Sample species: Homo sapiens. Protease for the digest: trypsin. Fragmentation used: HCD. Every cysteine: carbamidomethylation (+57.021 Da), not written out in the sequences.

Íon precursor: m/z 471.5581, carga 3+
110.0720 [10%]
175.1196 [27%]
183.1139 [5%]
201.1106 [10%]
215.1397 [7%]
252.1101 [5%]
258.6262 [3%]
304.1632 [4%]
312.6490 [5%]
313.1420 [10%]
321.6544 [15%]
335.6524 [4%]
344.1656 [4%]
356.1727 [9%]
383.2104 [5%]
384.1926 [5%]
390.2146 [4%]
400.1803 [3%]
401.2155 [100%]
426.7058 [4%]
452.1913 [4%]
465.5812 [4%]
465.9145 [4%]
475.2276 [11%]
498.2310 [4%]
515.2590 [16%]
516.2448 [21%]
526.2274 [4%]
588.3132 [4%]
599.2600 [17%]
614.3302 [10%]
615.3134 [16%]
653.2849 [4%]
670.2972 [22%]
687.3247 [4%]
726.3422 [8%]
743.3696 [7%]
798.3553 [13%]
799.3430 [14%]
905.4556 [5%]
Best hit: AFHNEAQVN(deam)PER 95%
Mods: deamidation on N9 | Molecular formula: C60H89N19O21 | Intensity explained: 67% | Cleavages seen: 8 of 11 | Source protein: T-complex protein 1 subunit alpha (TCP1, P17987) | Residues: 469-480 | Taxon: Homo sapiens
Marked peaks:
m/z 175.1196: y1
m/z 304.1632: y2
m/z 401.2155: y3
m/z 201.1106: y3++
m/z 516.2448: y4
m/z 258.6262: y4++
m/z 615.3134: y5
m/z 743.3696: y6
m/z 356.1727: b3
m/z 599.2600: b5
m/z 670.2972: b6
m/z 335.6524: b6++
m/z 798.3553: b7
m/z 384.1926: y3-NH3
m/z 498.2310: y4-H2O
m/z 726.3422: y6-NH3
m/z 252.1101: internal HN
m/z 452.1913: internal HNEA
m/z 110.0720: Imm-H